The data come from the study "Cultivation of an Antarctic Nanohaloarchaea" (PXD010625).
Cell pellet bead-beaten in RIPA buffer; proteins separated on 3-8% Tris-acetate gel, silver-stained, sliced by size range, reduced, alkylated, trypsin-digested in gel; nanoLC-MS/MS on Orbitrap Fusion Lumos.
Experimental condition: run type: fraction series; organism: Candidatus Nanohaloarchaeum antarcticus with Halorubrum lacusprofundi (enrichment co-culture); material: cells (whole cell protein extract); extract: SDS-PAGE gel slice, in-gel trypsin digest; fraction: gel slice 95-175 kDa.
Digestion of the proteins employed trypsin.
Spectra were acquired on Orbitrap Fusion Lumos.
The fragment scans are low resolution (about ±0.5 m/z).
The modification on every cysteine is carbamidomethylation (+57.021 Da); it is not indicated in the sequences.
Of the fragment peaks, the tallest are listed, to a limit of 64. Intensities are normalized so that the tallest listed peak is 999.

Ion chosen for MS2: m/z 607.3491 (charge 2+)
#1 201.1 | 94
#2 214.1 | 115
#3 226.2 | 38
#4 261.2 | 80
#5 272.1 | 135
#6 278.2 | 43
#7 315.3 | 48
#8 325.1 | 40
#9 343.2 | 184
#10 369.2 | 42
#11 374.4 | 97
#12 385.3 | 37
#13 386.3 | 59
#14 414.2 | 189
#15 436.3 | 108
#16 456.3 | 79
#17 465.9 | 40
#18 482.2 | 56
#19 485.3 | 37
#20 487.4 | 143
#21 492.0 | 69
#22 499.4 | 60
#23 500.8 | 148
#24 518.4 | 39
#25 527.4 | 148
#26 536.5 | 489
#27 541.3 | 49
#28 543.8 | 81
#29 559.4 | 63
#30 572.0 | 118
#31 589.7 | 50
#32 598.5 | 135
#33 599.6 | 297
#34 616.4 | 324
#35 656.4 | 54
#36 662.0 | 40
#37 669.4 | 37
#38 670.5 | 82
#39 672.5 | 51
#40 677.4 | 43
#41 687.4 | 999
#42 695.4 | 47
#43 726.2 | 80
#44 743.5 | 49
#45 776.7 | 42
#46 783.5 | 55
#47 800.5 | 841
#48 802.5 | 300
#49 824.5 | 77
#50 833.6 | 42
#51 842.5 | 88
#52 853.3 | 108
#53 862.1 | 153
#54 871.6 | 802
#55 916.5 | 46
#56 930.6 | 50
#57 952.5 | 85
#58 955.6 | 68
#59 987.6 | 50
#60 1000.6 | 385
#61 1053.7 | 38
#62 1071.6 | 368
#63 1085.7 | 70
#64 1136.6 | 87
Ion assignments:
y6: 687.4
y7: 800.5
y8: 871.6
y10 2+: 536.5
y9: 1000.6
y10: 1071.6
y5: 616.4
b5: 414.2
b4: 343.2
y9 2+: 500.8
b6: 527.4
y4: 487.4
y11 2+: 572.0
b3: 214.1
y8 2+: 436.3
y3: 374.4
y6-NH3: 670.5
a5: 386.3
y7-NH3: 783.5
a4: 315.3
b4-H2O: 325.1
y10-H2O: 1053.7
y6-H2O: 669.4
What it could be:
1. AAAEALAELARK (0.99)
Formula: C52H92N16O17 | Precursor mass error: +0.8 ppm | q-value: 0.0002